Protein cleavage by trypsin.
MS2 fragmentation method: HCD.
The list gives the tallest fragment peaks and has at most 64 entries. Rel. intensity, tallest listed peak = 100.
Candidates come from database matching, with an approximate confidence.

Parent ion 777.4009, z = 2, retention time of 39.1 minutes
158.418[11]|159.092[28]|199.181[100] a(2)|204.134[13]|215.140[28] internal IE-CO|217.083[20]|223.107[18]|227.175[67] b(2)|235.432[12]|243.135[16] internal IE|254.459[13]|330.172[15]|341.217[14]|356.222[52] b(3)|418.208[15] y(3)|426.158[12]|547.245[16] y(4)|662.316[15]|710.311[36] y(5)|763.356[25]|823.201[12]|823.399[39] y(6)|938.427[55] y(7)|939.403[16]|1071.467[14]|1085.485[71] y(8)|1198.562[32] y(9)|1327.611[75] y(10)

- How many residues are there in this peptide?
  12 residues long.

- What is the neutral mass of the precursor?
  1552.787 Da = 2 × (m/z − 1.00728).

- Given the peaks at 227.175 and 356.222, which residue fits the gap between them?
  The step is 129.047; glutamate (E) has residue mass 129.043 and matches it.

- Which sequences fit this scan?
  LIEIFDIYEENR
Confidence: confident, 99%

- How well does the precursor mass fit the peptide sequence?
  Calculated m/z: 777.3959; error: +6.4 ppm.

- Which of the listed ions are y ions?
  y3, y4, y5, y6, y7, y8, y9 and y10.

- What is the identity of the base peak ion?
  What appears at m/z 199.181 is a(2), namely the first 2 residues (LI), charge 1+, minus CO.

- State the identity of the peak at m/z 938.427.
  It is y(7) at m/z 938.427: the last 7 residues (DIYEENR), charge 1+.